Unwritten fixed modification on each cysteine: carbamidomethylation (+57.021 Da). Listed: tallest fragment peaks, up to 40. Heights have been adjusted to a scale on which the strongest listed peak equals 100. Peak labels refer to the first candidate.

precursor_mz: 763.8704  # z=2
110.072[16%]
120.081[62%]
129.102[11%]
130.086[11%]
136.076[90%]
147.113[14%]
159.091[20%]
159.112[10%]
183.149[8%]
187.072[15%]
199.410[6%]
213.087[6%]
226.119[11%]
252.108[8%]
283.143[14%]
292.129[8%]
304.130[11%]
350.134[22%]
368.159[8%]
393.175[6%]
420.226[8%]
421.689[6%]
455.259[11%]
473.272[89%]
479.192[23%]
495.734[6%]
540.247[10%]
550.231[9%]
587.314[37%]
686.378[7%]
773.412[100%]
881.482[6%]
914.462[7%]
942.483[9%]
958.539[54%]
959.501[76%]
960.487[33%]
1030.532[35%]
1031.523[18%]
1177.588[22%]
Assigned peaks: 147.113 y1; 473.272 y4; 587.314 y5; 686.378 y6; 773.412 y7; 959.501 y8; 1030.532 y9; 1177.588 y10; 187.072 b2; 350.134 b3; 129.102 y1-18; 130.086 y1-17; 455.259 y4-18; 479.192 b4-18; 550.231 b5-18; 226.119 int PQ; 368.159 int GYF; 120.081 immonium F; 136.076 immonium Y; 159.091 immonium W
Candidates:
#1 EGYFAWSVNPQTK 99%
Mods: none; Mass error: +4.0 ppm; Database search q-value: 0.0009; Protein's organism: Flavobacterium johnsoniae

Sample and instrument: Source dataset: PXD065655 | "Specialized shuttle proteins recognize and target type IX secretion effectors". Species of origin: Flavobacterium johnsoniae. The sample: strain: CJ1827 (streptomycin-resistant derivative of ATCC 17061); material: cell lysate; medium: Casitone Yeast Extract (CYE); extract: anti-GFP co-immunoprecipitation after DSSO cross-linking. Proteins were cut into peptides with trypsin. Data acquired on Q Exactive Plus. Fragment m/z values are singly charged equivalents where a charge could be assigned, and as recorded otherwise.